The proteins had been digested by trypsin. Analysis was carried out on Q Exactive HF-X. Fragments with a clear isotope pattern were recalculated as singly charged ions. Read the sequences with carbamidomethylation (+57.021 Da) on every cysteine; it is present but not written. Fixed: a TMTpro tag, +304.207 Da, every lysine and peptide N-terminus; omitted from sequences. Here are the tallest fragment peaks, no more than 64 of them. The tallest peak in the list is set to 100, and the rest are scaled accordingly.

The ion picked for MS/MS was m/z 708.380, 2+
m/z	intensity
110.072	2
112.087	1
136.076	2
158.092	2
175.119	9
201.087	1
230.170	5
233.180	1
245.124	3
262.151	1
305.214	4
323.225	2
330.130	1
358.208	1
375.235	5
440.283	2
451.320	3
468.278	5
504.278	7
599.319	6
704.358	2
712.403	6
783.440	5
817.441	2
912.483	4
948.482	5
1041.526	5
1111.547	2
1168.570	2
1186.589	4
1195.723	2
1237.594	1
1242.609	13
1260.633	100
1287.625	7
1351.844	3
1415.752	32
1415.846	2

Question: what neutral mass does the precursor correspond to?
Subtract 1.00728 from the m/z and multiply the result by 2: 1414.745 Da.

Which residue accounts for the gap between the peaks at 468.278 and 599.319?
Gap of 131.041 observed, consistent with residue mass 131.040 for methionine (M).

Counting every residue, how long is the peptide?
Number of residues: 9.

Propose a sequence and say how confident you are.
YMIAEELSR
Reliability: 0.99

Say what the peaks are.
112.087 immonium R-NH3 | 136.076 immonium Y | 158.092 y1-NH3 | 175.119 y1 | 245.124 y2-NH3 | 262.151 y2 | 305.214 whole tag | 330.130 int(AEE) | 358.208 y3-NH3 | 375.235 y3 | 440.283 a1 | 468.278 b1 | 504.278 y4 | 599.319 b2 | 704.358 y6 | 712.403 b3 | 783.440 b4 | 817.441 y7 | 912.483 b5 | 948.482 y8 | 1041.526 b6 | 1415.752 precursor

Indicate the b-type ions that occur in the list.
b1, b2, b3, b4, b5 and b6.

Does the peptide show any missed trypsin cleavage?
No, none.

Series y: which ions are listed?
y1, y2, y3, y4, y6, y7 and y8.